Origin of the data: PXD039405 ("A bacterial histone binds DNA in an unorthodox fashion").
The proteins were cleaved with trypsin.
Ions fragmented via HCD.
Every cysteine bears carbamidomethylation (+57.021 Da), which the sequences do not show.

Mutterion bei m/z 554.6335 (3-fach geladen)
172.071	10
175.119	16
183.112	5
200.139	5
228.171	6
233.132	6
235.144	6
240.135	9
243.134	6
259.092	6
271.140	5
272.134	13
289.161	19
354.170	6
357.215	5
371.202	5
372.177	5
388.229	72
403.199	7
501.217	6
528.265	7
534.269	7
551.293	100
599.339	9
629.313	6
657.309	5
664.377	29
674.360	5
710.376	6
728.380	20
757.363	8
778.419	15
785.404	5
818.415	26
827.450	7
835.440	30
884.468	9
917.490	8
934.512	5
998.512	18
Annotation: 175.119 = y1 +R, 289.161 = y2 +N, 388.229 = y3 +V, 551.293 = y4 +Y, 664.377 = y5 +L, 778.419 = y6 +N, 835.440 = y7 +G, 934.512 = y8 +V, 228.171 = b2 +VK, 357.215 = b3 +E, 599.339 = b5 +EL, 728.380 = b6 +E, 827.450 = b7 +V, 884.468 = b8 +G, 998.512 = b9 +N, 272.134 = y2-NH3, 371.202 = y3-NH3, 534.269 = y4-NH3, 818.415 = y7-NH3, 917.490 = y8-NH3, 710.376 = b6-H2O, 172.071 = int(GN), 243.134 = int(EL), 259.092 = int(EE), 271.140 = int(VGN), 372.177 = int(EEL), 501.217 = int(EELE)
Top hit: VKEELEVGNLYVNR
ID confidence: confident
Chemical formula: C73H120N20O24
Share of listed intensity explained: 85%
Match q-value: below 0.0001
Protein's organism: Bdellovibrio bacteriovorus
Stretches of unproven order: V1-K2, E4-L5